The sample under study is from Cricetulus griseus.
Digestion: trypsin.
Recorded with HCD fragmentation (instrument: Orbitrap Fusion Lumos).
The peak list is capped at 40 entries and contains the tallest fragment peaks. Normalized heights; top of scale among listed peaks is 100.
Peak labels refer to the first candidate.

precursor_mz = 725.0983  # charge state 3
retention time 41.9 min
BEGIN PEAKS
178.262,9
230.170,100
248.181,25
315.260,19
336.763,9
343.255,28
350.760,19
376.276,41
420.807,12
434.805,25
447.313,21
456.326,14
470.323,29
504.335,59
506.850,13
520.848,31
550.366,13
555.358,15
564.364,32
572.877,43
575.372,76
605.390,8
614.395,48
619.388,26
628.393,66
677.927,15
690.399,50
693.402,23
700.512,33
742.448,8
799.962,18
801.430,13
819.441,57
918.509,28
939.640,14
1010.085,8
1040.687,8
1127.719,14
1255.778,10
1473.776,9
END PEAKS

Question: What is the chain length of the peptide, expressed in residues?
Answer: A total of 15 residues.

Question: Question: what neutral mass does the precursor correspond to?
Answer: It comes to 2172.273 Da, via (m/z − 1.00728) × 3.

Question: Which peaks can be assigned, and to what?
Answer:
* 376.28 = y1 +K(tmt)
* 447.31 = y2 +A
* 504.34 = y3 +G
* 575.37 = y4 +A
* 690.40 = y5 +D
* 819.44 = y6 +E
* 918.51 = y7 +V
* 1473.78 = y13
* 343.26 = b1 +(tmt)-I
* 700.51 = b2 +K(tmt)
* 350.76 = b2^2+
* 434.81 = b4^2+ +PA
* 939.64 = b5 +A
* 470.32 = b5^2+
* 1040.69 = b6 +T
* 520.85 = b6^2+
* 1127.72 = b7 +S
* 564.36 = b7^2+
* 1255.78 = b8 +Q
* 628.39 = b8^2+
* 677.93 = b9^2+ +V
* 742.45 = b10^2+ +E
* 799.96 = b11^2+ +D
* 801.43 = y6-H2O
* 555.36 = b7-H2O^2+
* 619.39 = b8-H2O^2+
* 315.26 = a1
* 230.17 = tag ion

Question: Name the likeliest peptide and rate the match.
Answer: (tmt)-IK(tmt)PAATSQVEDAGAK(tmt)
P(correct): 99%

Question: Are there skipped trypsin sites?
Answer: It has none.

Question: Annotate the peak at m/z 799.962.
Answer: m/z 799.962 is due to b11^2+, that is, the first 11 residues (IKPAATSQVED), charge 2+.

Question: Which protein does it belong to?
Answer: Zinc finger protein 512 (Znf512, A0A9J7GC14), residues 83 to 97.